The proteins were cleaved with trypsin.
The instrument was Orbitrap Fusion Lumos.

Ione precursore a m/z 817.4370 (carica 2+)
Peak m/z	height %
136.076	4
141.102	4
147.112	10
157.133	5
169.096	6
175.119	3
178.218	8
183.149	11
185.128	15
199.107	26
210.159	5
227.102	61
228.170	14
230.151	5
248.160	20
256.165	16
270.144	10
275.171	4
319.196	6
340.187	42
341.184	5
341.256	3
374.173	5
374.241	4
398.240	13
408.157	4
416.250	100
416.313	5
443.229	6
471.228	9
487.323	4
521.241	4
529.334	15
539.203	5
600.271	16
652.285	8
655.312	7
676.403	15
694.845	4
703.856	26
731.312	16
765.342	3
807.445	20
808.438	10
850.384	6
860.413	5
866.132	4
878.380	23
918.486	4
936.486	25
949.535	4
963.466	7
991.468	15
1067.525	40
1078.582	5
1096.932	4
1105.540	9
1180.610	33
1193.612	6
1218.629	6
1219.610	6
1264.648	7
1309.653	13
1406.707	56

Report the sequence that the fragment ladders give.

A precursor at m/z 817.4370 with charge 2+ means a neutral mass of 1632.859 Da.

Starting from water plus a proton (19.018), the y series reads from the C-terminus:
y1 147.112: +128.094 = K
y2 248.160: +101.048 = T
y3 319.196: +71.036 = A
y4 416.250: +97.054 = P
y5 529.334: +113.084 = L/I
y6 676.403: +147.069 = F
y7 807.445: +131.042 = M
y8 936.486: +129.041 = E
y9 1067.525: +131.039 = M
y10 1180.610: +113.085 = L/I
y11 1309.653: +129.043 = E
y12 1406.707: +97.054 = P
How far from the last y ion to MH+? 227.16 = maybe K + V; order not shown

Reading the b ions from the N-terminus, with a proton (1.007) as the start:
b2 228.170: +227.163 = maybe K + V; order not shown
b? 1105.540: +877.370 = an unread stretch
b? 1218.629: +113.089 = L/I

These singly charged ions give only part of the sequence: <227.163>PELMEMFLPATK. I and L are not distinguished.

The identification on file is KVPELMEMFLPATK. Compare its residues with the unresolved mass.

227.163 Da is KV, whose residues add up to 227.163.
Its calculated mass is 1632.862 Da, and the precursor gives 1632.859.

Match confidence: 99%
Ion assignments: 147.112 y1 +K; 248.160 y2 +T; 319.196 y3 +A; 416.250 y4 +P; 529.334 y5 +L; 676.403 y6 +F; 807.445 y7 +M; 936.486 y8 +E; 1067.525 y9 +M; 1180.610 y10 +L; 1309.653 y11 +E; 1406.707 y12 +P; 703.856 y12(2+); 228.170 b2 +KV; 1105.540 b9; 1218.629 b10 +L; 230.151 y2-H2O; 398.240 y4-H2O; 694.845 y12-H2O(2+); 210.159 b2-H2O; 471.228 b8-NH3(2+); 808.438 prec-H2O(2+); 141.102 int. PA-CO; 169.096 int. PA; 199.107 int. PE-CO; 227.102 int. PE; 270.144 int. PAT; 340.187 int. PEL; 374.173 int. ELM; 408.157 int. EMF; 521.241 int. EMFL; 539.203 int. MEMF; 600.271 int. PELME; 731.312 int. PELMEM